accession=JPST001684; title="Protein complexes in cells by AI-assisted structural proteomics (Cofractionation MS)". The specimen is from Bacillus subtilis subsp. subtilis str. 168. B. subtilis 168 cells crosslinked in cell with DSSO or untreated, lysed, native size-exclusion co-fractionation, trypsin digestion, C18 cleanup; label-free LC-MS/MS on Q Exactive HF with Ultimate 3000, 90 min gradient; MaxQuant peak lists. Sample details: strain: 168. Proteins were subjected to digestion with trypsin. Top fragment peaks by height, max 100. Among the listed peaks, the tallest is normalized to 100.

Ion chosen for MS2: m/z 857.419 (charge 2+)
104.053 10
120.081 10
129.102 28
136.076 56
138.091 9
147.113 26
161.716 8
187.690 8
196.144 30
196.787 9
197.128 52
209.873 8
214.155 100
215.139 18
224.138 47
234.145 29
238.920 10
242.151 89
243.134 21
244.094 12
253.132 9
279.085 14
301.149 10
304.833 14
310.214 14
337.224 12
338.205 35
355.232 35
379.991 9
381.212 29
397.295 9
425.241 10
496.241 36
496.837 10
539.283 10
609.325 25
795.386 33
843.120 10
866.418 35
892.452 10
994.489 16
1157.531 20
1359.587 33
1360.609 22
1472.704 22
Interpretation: QLISDYQAGEIDFSK
Reliability: almost certain, 99%
Bond coverage: 11 of 14
Protein's organism: Bacillus subtilis
Residues whose order the peaks leave open: Q1-L2, S4-D5, G9-E10
Annotation: 120.081: imm F; 129.102: y1-H2O; 136.076: imm Y; 147.113: y1; 214.155: a2; 215.139: EI-CO internal; 224.138: b2-H2O; 234.145: y2; 242.151: b2; 243.134: EI internal; 337.224: b3-H2O; 338.205: b3-NH3; 355.232: b3; 381.212: y3; 425.241: b4-NH3; 496.241: y4; 539.283: b5-H2O; 609.325: y5; 795.386: y7; 866.418: y8; 994.489: y9; 1157.531: y10; 1359.587: y12; 1472.704: y13